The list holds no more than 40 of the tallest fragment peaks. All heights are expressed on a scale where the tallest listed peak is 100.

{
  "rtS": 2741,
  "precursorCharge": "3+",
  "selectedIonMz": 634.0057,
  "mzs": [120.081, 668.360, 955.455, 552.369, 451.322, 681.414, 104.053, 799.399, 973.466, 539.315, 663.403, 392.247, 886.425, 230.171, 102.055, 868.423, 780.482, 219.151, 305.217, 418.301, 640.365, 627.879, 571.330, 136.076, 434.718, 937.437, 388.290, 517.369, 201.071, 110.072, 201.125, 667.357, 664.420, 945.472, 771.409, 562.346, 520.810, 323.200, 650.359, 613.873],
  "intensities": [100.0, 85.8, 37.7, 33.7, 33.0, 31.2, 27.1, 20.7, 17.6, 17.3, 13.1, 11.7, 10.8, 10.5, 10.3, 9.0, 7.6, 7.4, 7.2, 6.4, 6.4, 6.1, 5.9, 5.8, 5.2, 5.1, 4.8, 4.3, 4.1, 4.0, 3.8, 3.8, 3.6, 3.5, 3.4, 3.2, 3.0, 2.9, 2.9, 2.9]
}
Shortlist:
  [TMTpro]-SFEMSSFVETK[TMTpro] 99%
Modifications: a TMTpro tag on the N-terminus and a TMTpro tag on K11; Calculated mass: 1898.9945 Da; Matched intensity: 84%; Bonds covered: 10 of 10; Measured neutral mass: 1898.995 Da
Peaks accounted for: 102.06 = Imm-E, 104.05 = Imm-M, 120.08 = Imm-F, 305.22 = tag ion, 392.25 = b_1, 451.32 = y_1, 539.32 = b_2, 552.37 = y_2, 640.37 = a_3, 663.40 = y_3-H2O, 668.36 = b_3, 681.41 = y_3, 771.41 = a_4, 780.48 = y_4, 799.40 = b_4, 868.42 = b_5-H2O, 886.43 = b_5, 945.47 = a_6, 955.46 = b_6-H2O, 973.47 = b_6

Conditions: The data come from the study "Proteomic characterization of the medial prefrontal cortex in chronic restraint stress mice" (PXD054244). Biological source: Mus musculus. Experimental condition: material: medial prefrontal cortex. Digestion was done with trypsin. Instrument: Orbitrap Fusion Lumos.